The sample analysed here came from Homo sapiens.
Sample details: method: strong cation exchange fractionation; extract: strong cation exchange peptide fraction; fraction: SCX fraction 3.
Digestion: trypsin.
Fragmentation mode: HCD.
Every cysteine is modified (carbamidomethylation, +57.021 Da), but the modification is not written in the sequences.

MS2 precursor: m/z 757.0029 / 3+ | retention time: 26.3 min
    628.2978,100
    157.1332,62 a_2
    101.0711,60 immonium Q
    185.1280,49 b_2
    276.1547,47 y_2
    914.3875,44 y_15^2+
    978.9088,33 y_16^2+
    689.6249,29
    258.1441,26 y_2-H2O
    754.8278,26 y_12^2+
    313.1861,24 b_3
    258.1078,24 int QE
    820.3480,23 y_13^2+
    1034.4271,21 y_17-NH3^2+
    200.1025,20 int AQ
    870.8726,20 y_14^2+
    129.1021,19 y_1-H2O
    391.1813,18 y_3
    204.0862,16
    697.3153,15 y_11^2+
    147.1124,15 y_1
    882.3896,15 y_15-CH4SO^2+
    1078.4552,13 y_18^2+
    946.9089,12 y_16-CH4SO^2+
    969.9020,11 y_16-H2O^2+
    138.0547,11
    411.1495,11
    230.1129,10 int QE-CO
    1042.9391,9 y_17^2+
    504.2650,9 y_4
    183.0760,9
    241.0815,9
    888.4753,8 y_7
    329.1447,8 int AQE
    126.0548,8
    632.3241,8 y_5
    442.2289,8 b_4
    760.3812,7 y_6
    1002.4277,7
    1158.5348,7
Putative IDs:
1. LAQESTMDM[+15.9949]ENDKQQLDEK, 0.99
Modifications: oxidation on M9
Elemental formula: C90H149N25O39S2
Precursor error: -0.8 ppm
Explained intensity: 76%
Cleavages seen: 15 of 18
Source protein: Myosin-8 (MYH8, P13535)
Precursor neutral mass: 2267.987 Da